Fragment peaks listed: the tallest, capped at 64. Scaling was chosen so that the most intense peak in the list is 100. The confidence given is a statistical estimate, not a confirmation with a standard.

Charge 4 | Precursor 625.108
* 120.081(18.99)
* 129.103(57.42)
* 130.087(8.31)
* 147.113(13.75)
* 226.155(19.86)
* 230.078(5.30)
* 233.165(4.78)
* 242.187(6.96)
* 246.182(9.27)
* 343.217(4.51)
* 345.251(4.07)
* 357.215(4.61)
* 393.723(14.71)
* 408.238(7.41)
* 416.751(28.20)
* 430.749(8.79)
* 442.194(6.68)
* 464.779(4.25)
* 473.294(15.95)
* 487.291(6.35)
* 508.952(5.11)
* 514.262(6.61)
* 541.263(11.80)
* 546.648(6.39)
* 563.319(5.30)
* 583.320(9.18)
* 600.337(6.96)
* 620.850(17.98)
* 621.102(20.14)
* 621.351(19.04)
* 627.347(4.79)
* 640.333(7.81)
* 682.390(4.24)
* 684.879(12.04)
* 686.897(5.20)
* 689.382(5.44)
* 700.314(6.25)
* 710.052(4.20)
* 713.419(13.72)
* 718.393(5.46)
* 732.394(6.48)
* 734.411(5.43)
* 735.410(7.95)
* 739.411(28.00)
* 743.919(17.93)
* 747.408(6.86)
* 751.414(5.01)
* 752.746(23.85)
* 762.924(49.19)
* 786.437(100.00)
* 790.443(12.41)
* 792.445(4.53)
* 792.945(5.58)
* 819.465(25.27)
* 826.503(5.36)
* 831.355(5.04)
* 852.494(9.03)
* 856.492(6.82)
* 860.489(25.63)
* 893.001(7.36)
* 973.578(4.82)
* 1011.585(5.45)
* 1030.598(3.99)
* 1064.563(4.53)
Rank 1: KLKDDLFLGVKDNPKPSQEVVK
P(correct): 99%
Molecular formula: C113H189N29O34 | Matched intensity: 80% | Bond coverage: 17 of 21 | Source protein: Histone-lysine N-methyltransferase SMYD1 (SMYD1, Q8NB12) | Precursor neutral mass: 2496.403 Da
What each peak is:
y7+ 786.44
y1-H2O+ 129.10
y14++ 762.92
b7+ 860.49
y15++ 819.47
y20+++ 752.75
prec-NH3++++ 13C 621.10
int PK 226.16
prec-NH3++++ 13C2 621.35
Imm-F 120.08
prec-NH3++++ 620.85
b13++ 743.92
y7++ 393.72
y1+ 147.11
b6+ 713.42
y21+++ 790.44
y12++ 684.88
int PSQEV 541.26
y2+ 246.18
b7++ 430.75
y1-NH3+ 130.09
b13-NH3++ 735.41
int PSQEVV 640.33
y16++ 893.00
b2+ 242.19
b5+ 600.34
b15++ 856.49
int PSQE 442.19
y15+++ 546.65
b8++ 487.29
b14++ 13C 792.95
b19+++ 718.39
y9+ 1011.59
y6+ 689.38
y13++ 734.41
y10++ 563.32
int DN 230.08
b12++ 686.90
y14+++ 508.95
b20+++ 751.41
b8+ 973.58
b6++ 357.22
b14++ 792.45
y19++ 1064.56
y19+++ 710.05
y3+ 345.25
b9+ 1030.60

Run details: The sample comes from Homo sapiens. Proteolytic enzyme: trypsin. Fragmented using HCD.